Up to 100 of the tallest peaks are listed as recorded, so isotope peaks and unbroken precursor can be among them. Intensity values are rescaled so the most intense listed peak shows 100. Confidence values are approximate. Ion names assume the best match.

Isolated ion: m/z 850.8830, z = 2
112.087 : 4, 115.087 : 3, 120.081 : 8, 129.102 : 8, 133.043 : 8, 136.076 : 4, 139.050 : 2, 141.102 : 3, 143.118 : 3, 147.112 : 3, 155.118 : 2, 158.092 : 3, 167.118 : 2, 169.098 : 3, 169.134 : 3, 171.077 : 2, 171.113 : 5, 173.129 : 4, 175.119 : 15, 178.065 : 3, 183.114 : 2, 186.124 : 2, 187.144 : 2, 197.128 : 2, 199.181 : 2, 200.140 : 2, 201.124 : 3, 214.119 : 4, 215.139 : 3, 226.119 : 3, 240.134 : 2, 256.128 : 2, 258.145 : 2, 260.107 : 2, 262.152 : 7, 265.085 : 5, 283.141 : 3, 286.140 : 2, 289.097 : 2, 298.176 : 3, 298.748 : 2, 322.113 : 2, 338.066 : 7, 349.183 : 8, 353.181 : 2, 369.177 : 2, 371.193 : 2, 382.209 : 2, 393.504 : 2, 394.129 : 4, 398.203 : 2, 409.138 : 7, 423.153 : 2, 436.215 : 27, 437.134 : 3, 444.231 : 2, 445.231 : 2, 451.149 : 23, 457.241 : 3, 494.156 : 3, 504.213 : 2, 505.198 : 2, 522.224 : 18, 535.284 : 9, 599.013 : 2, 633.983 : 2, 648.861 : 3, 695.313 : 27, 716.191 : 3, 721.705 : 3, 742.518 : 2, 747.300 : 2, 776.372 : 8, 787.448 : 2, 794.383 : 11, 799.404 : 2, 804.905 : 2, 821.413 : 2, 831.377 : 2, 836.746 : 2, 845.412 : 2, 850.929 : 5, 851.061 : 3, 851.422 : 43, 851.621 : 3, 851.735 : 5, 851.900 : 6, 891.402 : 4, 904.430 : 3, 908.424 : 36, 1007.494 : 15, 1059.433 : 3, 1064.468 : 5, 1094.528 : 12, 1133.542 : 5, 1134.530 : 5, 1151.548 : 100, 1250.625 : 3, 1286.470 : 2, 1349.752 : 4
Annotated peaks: y1 +R (175.119); y2 +S (262.152); y3 +S (349.183); y4 +S (436.215); y5 +V (535.284); y6 +C[Carbamidomethyl] (695.313); y7 +V (794.383); y8 +N (908.424); y9 +V (1007.494); y10 +S (1094.528); y11 +G (1151.548); y12 +V (1250.625); b2 +LC[Trioxidation] (265.085); b3 +E (394.129); b4 +G (451.149); y1-NH3 (158.092); y7-H2O (776.372); y8-NH3 (891.402); y11-H2O (1133.542); y11-NH3 (1134.530); a4 (423.153); internal VN-CO (186.124); internal VN (214.119); internal VC[Carbamidomethyl] (260.107); internal EGV (286.140); internal C[Trioxidation]EG (338.066); internal C[Trioxidation]EGV (437.134); Imm-R-NH3 (112.087); Imm-C(cam) (133.043)
Assignment: LC[Trioxidation]EGVGSVNVC[Carbamidomethyl]VSSSR (90%)
Modifications: trioxidation on C2 and carbamidomethylation on C11 | Formula: C65H113N21O28S2 | Calculated monoisotopic mass: 1699.7505 Da | Precursor neutral mass: 1699.751 Da | Order taken from the database: L1-C2

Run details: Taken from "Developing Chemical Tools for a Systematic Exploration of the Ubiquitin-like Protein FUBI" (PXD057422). Source organism: Homo sapiens. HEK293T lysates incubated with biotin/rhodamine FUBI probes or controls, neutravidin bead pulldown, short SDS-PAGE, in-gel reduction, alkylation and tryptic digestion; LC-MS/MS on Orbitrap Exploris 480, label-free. Sample conditions: strain: HEK293T; material: cell lysate pulldown; extract: neutravidin affinity pulldown. Proteolytic enzyme: trypsin. The instrument was Orbitrap Exploris 480. Processing: isotope clusters collapsed and converted to charge 1; other peaks left as measured.